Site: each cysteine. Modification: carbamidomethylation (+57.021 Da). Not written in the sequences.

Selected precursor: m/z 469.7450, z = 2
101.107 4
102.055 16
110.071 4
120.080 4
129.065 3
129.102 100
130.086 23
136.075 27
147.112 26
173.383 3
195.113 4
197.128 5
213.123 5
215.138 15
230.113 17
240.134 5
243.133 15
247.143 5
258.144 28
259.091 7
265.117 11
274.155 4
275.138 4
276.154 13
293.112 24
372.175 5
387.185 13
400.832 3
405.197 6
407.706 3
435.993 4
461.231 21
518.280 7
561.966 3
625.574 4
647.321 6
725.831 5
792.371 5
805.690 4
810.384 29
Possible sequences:
1. KYELEEK, 99%
Modified residues: none | Monoisotopic mass: 937.4757 Da | Precursor mass error: -0.2 ppm | Bonds covered: 6 of 6 | Protein's organism: Brugia malayi
Peak labels:
101.11	a1
102.06	E immonium
129.10	y1-18
130.09	y1-17
136.08	Y immonium
147.11	y1
215.14	int(EL-28)
243.13	int(EL)
258.14	y2-18
259.09	int(EE)
265.12	int(YE-28)
274.16	b2-18
275.14	b2-17
276.15	y2
293.11	int(YE)
372.18	int(ELE)
387.19	y3-18
405.20	y3
461.23	parent-17(2+)
518.28	y4
647.32	y5
792.37	b6
810.38	y6

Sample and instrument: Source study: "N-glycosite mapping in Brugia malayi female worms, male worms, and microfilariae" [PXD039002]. The origin of the sample is Brugia malayi. Conditions of this sample: material: whole worms; time: adult female; treatment: PNGase F deglycosylation in 18O water; extract: total tryptic peptides (no enrichment). Proteolysis was carried out with trypsin. Spectra were recorded on Q Exactive using HCD fragmentation.